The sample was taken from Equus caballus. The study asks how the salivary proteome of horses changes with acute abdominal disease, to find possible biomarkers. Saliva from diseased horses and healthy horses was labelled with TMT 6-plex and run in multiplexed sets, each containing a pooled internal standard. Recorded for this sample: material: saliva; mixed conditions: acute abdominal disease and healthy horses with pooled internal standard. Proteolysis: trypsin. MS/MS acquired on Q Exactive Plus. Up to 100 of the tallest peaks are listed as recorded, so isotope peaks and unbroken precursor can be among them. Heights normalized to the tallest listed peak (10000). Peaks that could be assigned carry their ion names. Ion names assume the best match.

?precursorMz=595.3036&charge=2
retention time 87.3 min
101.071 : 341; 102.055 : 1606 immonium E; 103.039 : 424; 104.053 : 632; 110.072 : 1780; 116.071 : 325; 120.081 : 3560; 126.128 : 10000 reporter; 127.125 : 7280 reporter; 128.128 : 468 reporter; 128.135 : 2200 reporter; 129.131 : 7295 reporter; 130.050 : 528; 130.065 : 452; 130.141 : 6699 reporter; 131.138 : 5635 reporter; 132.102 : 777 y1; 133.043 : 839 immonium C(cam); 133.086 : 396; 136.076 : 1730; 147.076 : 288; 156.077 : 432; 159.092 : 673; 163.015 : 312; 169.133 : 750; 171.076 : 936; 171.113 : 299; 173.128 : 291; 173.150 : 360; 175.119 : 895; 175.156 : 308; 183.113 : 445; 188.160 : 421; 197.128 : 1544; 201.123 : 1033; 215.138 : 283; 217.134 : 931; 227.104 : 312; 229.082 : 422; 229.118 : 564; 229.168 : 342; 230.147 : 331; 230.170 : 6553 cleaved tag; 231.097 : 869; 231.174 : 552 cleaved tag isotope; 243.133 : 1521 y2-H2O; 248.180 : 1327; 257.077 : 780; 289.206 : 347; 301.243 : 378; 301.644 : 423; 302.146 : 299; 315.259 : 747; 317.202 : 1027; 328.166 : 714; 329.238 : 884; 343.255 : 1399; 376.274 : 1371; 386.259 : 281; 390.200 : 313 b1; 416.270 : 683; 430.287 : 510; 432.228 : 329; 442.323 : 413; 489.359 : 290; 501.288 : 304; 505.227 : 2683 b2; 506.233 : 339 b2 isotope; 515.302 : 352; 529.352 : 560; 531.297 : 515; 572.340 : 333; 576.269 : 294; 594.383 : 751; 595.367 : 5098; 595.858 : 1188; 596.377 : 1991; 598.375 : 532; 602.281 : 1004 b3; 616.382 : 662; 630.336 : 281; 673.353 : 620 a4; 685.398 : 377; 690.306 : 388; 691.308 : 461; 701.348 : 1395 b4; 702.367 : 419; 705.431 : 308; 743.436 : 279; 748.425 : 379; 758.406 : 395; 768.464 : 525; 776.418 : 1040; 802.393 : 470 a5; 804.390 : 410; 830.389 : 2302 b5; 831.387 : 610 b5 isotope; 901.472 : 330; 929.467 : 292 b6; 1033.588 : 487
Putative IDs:
- [TMT6plex]-C[Carbamidomethyl]DPVEVEL | 0.99
Molecular formula: C48[13C]4H85N10[15N]O18S | Monoisotopic mass: 1188.5899 Da | Error: +2.3 ppm | Cleavages seen: 7 of 7 | Measured neutral mass: 1188.593 Da | Cleavage: one end was not made by the enzyme | Stretches of unproven order: none